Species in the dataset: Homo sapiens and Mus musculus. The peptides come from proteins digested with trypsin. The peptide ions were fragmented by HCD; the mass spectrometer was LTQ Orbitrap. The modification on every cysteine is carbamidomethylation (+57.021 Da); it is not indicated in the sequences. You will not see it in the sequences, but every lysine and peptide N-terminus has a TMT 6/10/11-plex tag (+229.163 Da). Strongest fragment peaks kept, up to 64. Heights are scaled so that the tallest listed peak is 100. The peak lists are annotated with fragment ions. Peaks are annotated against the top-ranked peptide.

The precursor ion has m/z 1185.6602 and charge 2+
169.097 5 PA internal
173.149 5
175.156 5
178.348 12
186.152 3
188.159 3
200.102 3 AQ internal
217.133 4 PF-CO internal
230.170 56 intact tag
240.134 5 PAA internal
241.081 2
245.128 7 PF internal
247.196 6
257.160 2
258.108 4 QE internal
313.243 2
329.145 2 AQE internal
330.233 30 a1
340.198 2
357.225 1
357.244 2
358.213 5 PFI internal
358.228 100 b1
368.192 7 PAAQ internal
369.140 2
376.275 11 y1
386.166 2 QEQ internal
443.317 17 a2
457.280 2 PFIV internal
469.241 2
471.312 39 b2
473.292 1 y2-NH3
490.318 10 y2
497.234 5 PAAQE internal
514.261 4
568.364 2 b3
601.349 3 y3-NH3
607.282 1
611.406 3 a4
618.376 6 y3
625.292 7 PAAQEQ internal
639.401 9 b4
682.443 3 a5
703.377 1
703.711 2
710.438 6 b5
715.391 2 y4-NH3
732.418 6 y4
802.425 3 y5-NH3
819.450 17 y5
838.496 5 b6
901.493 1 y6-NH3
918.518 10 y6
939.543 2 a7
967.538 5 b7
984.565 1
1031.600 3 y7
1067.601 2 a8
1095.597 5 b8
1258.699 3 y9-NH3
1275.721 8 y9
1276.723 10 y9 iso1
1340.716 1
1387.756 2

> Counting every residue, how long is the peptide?
Number of residues: 17.

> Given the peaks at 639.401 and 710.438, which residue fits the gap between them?
The interval measures 71.037 and matches alanine (A), residue mass 71.037.

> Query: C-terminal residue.
K = lysine.

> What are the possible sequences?
QIPAAQEQPFIVSNQNK, very high, 99%